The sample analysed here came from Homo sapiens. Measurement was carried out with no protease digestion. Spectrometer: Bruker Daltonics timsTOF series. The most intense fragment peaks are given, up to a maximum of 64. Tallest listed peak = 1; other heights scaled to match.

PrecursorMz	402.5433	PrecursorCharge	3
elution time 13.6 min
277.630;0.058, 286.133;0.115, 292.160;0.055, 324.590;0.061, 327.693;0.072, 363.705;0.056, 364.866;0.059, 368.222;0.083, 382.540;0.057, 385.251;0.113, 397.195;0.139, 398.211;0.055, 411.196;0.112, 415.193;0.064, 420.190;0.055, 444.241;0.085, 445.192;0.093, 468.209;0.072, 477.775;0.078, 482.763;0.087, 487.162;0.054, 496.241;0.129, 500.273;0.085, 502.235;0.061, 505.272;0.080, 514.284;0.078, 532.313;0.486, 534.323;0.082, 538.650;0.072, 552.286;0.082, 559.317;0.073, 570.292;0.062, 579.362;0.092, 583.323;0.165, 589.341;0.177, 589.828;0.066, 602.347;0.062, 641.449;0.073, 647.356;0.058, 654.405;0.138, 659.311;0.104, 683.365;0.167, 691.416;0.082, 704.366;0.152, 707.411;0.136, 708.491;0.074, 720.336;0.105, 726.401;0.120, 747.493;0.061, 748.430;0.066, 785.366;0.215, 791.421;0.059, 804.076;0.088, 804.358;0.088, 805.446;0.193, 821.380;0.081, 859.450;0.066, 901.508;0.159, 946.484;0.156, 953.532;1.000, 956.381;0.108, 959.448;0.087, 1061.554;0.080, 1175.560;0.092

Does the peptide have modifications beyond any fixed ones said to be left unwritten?
Nope.

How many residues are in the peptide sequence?
The peptide has 10 residues.

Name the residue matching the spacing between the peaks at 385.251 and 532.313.
Gap of 147.062 observed, consistent with residue mass 147.068 for phenylalanine (F).

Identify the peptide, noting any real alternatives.
DHARHGFLPR - confident

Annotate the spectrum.
363.705 → y6++
368.222 → y3-NH3
385.251 → y3
411.196 → b7++
532.313 → y4
589.341 → y5
726.401 → y6
804.358 → b7-NH3
821.380 → b7
953.532 → y8

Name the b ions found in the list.
b7.

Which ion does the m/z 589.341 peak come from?
m/z 589.341 corresponds to y5, i.e. the last 5 residues (GFLPR), charge 1+.

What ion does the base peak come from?
The signal at m/z 953.532 is annotated y8: the last 8 residues (ARHGFLPR), charge 1+.

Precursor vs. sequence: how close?
theoretical_mz=402.5477; error=-11.0 ppm.